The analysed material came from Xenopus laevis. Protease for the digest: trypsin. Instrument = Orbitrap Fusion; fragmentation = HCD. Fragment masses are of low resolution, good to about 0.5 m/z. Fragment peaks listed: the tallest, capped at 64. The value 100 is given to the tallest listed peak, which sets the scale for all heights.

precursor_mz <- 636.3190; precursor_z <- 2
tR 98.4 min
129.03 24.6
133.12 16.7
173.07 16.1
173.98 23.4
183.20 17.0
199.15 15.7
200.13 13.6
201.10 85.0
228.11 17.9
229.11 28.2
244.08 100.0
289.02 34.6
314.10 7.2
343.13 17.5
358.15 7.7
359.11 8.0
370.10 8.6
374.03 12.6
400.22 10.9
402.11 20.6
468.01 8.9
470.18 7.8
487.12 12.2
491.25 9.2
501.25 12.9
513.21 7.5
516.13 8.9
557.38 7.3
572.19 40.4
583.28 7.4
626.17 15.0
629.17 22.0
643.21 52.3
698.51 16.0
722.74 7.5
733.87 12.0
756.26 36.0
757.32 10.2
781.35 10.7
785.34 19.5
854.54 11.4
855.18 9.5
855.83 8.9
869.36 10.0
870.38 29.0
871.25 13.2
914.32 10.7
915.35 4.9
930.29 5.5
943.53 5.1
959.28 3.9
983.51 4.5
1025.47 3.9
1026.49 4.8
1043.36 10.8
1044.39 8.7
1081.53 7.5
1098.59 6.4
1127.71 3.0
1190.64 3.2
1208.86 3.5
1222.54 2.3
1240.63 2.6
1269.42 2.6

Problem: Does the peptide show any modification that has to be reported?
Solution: Yes, namely acetylation on the N-terminus.

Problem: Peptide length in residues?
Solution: The peptide has 12 residues.

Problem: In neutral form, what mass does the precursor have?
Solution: First m/z − 1.00728, then × 2: 1270.623 Da.

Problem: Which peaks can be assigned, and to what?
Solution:
244.08  y2
359.11  y3
501.25  y5
572.19  y6
643.21  y7
756.26  y8
870.38  y9
983.51  y10
1098.59  y11
173.98  b1
289.02  b2
402.11  b3
516.13  b4
629.17  b5
129.03  y1-H2O
626.17  y7-NH3
1081.53  y11-NH3
374.03  a3
757.32  y8 13C
871.25  y9 13C

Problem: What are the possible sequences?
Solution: (+42.01)-MDLNLAAAADPK
Assignment confidence: 0.99
Not ruled out: none close

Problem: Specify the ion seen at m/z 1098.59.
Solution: m/z: 1098.59 | Ion: y11 | Description: the last 11 residues (DLNLAAAADPK), charge 1+